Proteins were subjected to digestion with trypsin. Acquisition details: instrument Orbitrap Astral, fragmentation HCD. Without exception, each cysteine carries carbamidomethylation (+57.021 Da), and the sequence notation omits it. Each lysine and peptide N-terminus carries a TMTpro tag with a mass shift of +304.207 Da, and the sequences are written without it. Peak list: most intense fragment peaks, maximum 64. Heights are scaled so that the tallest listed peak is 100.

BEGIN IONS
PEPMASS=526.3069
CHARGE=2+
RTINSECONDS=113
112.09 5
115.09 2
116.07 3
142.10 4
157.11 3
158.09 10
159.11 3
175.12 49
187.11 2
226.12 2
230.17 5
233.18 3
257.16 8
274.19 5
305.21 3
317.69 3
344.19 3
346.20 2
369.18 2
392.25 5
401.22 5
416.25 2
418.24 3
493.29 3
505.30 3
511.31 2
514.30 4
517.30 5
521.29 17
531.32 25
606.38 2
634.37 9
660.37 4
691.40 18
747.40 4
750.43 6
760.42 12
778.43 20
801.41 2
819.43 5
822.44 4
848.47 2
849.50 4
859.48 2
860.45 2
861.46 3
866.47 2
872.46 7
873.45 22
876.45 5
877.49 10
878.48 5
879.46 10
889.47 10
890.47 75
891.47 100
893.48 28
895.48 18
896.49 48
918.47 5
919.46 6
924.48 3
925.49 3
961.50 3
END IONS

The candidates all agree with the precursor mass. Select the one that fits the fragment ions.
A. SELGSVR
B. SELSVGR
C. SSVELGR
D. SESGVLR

Answer: A

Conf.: firm
Annotated peaks:
175.12 y(1) +R
274.19 y(2) +V
418.24 y(4) +GS
531.32 y(5) +L
660.37 y(6) +E
392.25 b(1) +S
521.29 b(2) +E
634.37 b(3) +L
691.40 b(4) +G
778.43 b(5) +S
877.49 b(6) +V
157.11 y(1)-H2O
158.09 y(1)-NH3
257.16 y(2)-NH3
344.19 y(3)-NH3
401.22 y(4)-NH3
514.30 y(5)-NH3
760.42 b(5)-H2O
859.48 b(6)-H2O
493.29 a(2)
606.38 a(3)
750.43 a(5)
849.50 a(6)
517.30 precursor-H2O++
112.09 imm. R-NH3
305.21 intact tag